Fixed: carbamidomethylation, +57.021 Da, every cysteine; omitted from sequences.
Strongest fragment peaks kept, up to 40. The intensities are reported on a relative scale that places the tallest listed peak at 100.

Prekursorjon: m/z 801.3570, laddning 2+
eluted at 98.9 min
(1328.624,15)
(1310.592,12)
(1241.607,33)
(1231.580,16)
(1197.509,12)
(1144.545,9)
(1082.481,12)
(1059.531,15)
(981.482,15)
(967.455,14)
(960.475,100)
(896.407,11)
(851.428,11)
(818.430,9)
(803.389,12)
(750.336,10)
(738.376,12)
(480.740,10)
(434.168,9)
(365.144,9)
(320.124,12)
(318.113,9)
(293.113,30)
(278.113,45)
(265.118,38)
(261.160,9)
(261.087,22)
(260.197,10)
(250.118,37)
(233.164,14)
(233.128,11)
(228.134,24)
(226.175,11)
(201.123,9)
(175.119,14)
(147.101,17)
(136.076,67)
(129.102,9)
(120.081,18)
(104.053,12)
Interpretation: YELDDDGNLASFSR (prob. 60%)
Observed mass: 1600.699 Da
Fragment annotation:
(1328.624,15) ?
(1310.592,12) ?
(1241.607,33) ?
(1231.580,16) ?
(1197.509,12) ?
(1144.545,9) ?
(1082.481,12) ?
(1059.531,15) ?
(981.482,15) ?
(967.455,14) ?
(960.475,100) ?
(896.407,11) ?
(851.428,11) y8
(818.430,9) ?
(803.389,12) ?
(750.336,10) ?
(738.376,12) ?
(480.740,10) ?
(434.168,9) ?
(365.144,9) ?
(320.124,12) ?
(318.113,9) ?
(293.113,30) b2
(278.113,45) ?
(265.118,38) a2
(261.160,9) ?
(261.087,22) ?
(260.197,10) ?
(250.118,37) ?
(233.164,14) ?
(233.128,11) ?
(228.134,24) ?
(226.175,11) ?
(201.123,9) ?
(175.119,14) y1
(147.101,17) ?
(136.076,67) imm(Y)
(129.102,9) ?
(120.081,18) imm(F)
(104.053,12) ?

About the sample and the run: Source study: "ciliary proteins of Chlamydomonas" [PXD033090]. Sample: Chlamydomonas reinhardtii. Conditions of this sample: strain: 21gr (CC-1690, mt+); genotype: wild type; material: cilia. The protein sample was treated with trypsin for digestion. Instrument: Q Exactive HF (fragmentation by HCD).